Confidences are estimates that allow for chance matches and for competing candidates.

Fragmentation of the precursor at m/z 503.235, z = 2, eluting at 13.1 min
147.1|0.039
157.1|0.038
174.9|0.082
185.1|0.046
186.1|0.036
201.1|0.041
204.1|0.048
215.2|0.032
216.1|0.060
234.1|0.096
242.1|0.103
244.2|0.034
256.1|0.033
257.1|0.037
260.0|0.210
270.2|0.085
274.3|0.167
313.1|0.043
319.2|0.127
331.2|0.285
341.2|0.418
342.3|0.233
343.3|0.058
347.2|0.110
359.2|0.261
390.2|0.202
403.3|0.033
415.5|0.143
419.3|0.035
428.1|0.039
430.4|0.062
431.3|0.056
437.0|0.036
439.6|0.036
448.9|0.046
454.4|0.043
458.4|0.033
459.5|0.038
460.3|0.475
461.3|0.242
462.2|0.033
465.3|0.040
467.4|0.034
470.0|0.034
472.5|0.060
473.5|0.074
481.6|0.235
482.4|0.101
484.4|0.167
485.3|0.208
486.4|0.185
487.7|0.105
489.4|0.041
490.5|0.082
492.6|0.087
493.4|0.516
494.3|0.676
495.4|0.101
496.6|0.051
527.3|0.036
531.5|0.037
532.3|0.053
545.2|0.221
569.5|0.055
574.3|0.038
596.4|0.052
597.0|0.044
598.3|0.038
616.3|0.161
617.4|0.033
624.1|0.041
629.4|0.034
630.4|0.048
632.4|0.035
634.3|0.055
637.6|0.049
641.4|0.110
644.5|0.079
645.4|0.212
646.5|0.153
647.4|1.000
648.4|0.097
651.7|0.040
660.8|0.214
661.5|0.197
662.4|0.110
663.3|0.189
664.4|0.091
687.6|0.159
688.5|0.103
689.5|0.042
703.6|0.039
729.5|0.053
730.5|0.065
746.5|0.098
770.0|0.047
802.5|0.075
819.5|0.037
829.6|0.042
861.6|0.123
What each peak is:
y1	147.1
y2	204.1
y3	319.2
y4	390.2
y6	647.4
y7	746.5
y8	861.6
b3	260.0
b4	359.2
b5	545.2
b6	616.3
b8	802.5
y6-H2O	629.4
b3-H2O	242.1
b4-H2O	341.2
b5-H2O	527.3
b6-H2O	598.3
a4	331.2
precursor-H2O 2+	494.3
b6 13C	617.4
y6 13C	648.4
Match: GSDVWAADGK, almost certain
Calculated monoisotopic mass: 1004.4563 Da | Share of listed intensity explained: 37% | Organism: Trypanosoma brucei | Measured neutral mass: 1004.455 Da | Order taken from the database: G1-S2

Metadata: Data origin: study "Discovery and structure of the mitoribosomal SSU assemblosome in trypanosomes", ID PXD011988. The specimen is from Trypanosoma brucei brucei TREU927. Conditions of this sample: strain: TREU927; material: affinity-purified mitoribosomal small subunit assembly intermediate. Cleavage enzyme: trypsin. The instrument in this experiment was LTQ Orbitrap Elite. MS2 resolution: low (0.5 m/z tolerance).